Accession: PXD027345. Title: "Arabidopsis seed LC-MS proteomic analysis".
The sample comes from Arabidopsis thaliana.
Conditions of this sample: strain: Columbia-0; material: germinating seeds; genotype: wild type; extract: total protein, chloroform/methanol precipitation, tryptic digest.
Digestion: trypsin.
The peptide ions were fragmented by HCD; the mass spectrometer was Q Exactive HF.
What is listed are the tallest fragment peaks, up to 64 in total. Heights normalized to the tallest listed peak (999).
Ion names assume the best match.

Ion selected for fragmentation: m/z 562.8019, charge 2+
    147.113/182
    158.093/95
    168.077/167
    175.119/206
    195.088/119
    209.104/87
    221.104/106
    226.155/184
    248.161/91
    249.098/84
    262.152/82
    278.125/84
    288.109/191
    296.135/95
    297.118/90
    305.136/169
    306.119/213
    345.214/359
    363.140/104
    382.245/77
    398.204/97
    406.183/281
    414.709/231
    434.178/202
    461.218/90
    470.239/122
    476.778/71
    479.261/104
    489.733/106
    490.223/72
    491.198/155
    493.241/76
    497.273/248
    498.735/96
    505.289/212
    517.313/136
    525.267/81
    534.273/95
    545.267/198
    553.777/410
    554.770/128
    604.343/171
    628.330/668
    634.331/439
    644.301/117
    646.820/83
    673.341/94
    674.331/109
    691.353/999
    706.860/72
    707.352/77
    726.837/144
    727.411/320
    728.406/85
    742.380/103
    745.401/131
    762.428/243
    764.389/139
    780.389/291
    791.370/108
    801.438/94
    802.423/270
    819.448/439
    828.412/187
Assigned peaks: {"147.113": "y1", "248.161": "y2", "345.214": "y3", "628.330": "y6", "476.778": "y9 2+", "505.289": "y10 2+", "398.204": "b4", "497.273": "b5", "780.389": "b8", "479.261": "b5-H2O", "382.245": "int. GPKV"}
Suggested sequence: N(+0.98)GPKVPGEPTK
Confidence: firm
Competing matches: none
Mods: deamidation on N1
Elemental formula: C49H81N13O17
Precursor error: +1.7 ppm
Intensity explained: 21%
Backbone bonds with an ion: 7 of 10
Species: Arabidopsis thaliana